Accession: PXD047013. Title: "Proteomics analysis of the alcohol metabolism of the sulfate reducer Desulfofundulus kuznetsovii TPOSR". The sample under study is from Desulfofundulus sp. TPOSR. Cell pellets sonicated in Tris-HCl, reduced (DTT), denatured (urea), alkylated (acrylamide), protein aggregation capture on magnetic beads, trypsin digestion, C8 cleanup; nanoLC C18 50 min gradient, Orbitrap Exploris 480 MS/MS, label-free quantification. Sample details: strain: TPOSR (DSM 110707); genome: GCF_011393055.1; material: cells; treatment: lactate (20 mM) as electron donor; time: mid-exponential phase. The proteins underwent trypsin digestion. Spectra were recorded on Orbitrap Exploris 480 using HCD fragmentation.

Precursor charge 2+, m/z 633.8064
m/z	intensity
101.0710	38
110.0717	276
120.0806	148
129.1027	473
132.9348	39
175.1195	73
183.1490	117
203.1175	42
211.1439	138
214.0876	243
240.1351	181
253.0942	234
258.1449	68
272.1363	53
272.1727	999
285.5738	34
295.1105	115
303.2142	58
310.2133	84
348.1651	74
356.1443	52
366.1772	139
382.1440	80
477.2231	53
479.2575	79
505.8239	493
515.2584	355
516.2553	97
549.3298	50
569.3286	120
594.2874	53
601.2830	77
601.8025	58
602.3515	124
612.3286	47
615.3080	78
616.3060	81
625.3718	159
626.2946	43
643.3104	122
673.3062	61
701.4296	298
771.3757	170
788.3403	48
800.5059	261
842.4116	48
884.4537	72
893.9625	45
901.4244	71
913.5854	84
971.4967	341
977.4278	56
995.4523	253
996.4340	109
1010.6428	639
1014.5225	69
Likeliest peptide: HDILDNTADPR
Posterior probability: 0.90
Other possibilities: none in contention
Mods: none | Backbone bonds with an ion: 6 of 10 | Protein: precorrin-2 dehydrogenase (SAMN02745219_03065, A0A1M6L6T5) | Precursor neutral mass: 1265.598 Da
Fragment annotation: y1 at 175.1195; y2 at 272.1727; y7 at 788.3403; y8 at 901.4244; y9 at 1014.5225; b2 at 253.0942; b3 at 366.1772; b4 at 479.2575; b5 at 594.2874; b9 at 995.4523; b3-H2O at 348.1651; b9-H2O at 977.4278; imm(H) at 110.0717